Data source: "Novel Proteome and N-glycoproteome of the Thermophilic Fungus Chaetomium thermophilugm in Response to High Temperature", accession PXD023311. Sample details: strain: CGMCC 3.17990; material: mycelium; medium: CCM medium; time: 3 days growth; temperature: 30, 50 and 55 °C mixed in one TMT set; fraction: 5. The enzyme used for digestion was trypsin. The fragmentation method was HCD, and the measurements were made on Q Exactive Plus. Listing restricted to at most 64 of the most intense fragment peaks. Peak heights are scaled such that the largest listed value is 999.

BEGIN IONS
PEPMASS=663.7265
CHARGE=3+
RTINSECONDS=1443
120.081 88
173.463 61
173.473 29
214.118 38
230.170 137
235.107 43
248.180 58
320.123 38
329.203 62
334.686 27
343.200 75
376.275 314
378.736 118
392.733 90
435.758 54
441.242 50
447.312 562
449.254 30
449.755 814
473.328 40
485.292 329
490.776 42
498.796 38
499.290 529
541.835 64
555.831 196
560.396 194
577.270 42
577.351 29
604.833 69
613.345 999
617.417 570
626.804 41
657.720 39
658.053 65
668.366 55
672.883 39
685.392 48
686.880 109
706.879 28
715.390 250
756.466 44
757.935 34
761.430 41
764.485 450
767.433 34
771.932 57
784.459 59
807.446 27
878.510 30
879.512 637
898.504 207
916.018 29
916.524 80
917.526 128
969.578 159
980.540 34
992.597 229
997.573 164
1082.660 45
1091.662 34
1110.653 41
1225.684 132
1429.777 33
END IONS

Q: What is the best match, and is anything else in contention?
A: [TMT6plex]-RGNQVNVIDFGLAK[TMT6plex] (99%)

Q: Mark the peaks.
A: 120.081: immonium F, 214.118: int VN, 230.170: intact tag, 320.123: int DFG, 334.686: b4-NH3^2, 343.200: b4^2, 376.275: y1, 392.733: b5^2, 441.242: b6-NH3^2, 447.312: y2, 449.755: b6^2, 490.776: b7-NH3^2, 499.290: b7^2, 555.831: b8^2, 560.396: y3, 604.833: b9-NH3^2, 613.345: b9^2, 617.417: y4, 657.720: parent-H2O^3, 658.053: parent-NH3^3, 668.366: b4-NH3, 685.392: b4, 686.880: b10^2, 706.879: b11-NH3^2, 715.390: b11^2, 756.466: a5, 764.485: y5, 767.433: b5-NH3, 771.932: b12^2, 784.459: b5, 807.446: b13^2, 879.512: y6, 898.504: b6, 969.578: a7, 980.540: b7-NH3, 992.597: y7, 997.573: b7, 1082.660: a8, 1091.662: y8, 1110.653: b8, 1225.684: b9, 1429.777: b11